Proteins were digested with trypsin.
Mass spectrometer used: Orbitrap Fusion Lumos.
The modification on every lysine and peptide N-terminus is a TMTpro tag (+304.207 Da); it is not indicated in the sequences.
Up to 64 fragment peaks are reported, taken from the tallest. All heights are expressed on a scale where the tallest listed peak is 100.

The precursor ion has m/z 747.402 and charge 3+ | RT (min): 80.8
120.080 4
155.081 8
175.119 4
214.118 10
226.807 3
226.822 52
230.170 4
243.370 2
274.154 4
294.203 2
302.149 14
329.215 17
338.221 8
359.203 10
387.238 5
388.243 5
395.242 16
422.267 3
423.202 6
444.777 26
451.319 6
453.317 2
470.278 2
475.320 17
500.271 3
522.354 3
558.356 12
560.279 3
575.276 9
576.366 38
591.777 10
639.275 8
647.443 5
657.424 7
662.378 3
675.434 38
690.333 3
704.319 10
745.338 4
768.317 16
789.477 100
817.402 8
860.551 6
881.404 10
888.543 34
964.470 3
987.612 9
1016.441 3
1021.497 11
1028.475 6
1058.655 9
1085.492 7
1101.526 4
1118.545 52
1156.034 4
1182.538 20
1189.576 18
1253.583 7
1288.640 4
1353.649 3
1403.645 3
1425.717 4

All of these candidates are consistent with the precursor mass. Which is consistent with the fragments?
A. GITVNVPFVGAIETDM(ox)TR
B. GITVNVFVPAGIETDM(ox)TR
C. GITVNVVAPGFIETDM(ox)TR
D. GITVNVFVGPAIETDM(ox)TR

Choice C, GITVNVVAPGFIETDM(ox)TR. How many b and y ions match? 10 for A, 10 for B, 17 for C and 10 for D.

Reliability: very high
Fragment matches: 789.477 = b5 | 1118.545 = y10-CH4SO | 576.366 = b3 | 675.434 = b4 | 888.543 = b6 | 1182.538 = y10 | 1189.576 = y11-CH4SO | 475.320 = b2 | 768.317 = y6 | 302.149 = internal PGF | 558.356 = b3-H2O | 1021.497 = y9-CH4SO | 359.203 = y3-CH4SO | 704.319 = y6-CH4SO | 591.777 = y10 2+ | 881.404 = y7 | 214.118 = internal VN | 1058.655 = b8 | 987.612 = b7 | 575.276 = y5-CH4SO | 155.081 = internal PG | 639.275 = y5 | 817.402 = y7-CH4SO | 657.424 = b4-H2O | 1253.583 = y11 | 1085.492 = y9 | 1028.475 = y8 | 423.202 = y3 | 860.551 = a6 | 647.443 = a4 | 120.080 = immonium F | 175.119 = y1 | 964.470 = y8-CH4SO